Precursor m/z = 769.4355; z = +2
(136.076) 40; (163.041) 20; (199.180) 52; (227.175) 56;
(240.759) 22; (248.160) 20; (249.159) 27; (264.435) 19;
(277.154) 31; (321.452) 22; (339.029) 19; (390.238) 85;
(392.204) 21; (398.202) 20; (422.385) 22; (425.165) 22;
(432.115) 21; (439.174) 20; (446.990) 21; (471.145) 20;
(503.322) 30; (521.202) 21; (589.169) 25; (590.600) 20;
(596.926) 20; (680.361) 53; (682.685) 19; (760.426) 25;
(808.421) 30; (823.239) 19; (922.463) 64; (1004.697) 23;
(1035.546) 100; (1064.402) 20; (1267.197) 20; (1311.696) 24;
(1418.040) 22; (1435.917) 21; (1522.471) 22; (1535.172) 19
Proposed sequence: LLYLLNQGEVFTK
ID confidence: confident, 99%
Not ruled out: -
Formula: C73H116N16O20 | Precursor error: +0.8 ppm | Share of listed intensity explained: 54% | Backbone bonds with an ion: 7 of 12 | From protein: Coatomer subunit gamma (CHLRE_06g310750v5, A0A2K3DRN1) | Species: Chlamydomonas reinhardtii | Precursor neutral mass: 1536.856 Da | Residues whose order the peaks leave open: G8-F11, T12-K13
What each peak is: 1035.546 (y9), 390.238 (b3), 922.463 (y8), 227.175 (b2), 680.361 (y6), 199.180 (a2), 136.076 (Imm-Y), 277.154 (internal LY), 808.421 (y7), 503.322 (b4), 249.159 (internal LY-CO), 760.426 (parent-H2O 2+), 1311.696 (y11), 248.160 (y2)

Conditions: Sample organism: Chlamydomonas reinhardtii. Soluble secretome of mating Chlamydomonas reinhardtii gametes (plus and minus mixed) was analysed to find proteases and cleaved extracellular matrix proteins such as pherophorins. Proteins were fractionated by SDS-PAGE gel slices and identified by LC-MS/MS. Runs are replicate secretome preparations without a comparison between conditions. Sample conditions: material: soluble secretome of mating gametes; extract: SDS-PAGE gel slice, tryptic digest. The protein sample was treated with trypsin for digestion. Instrument for these spectra: Orbitrap Fusion.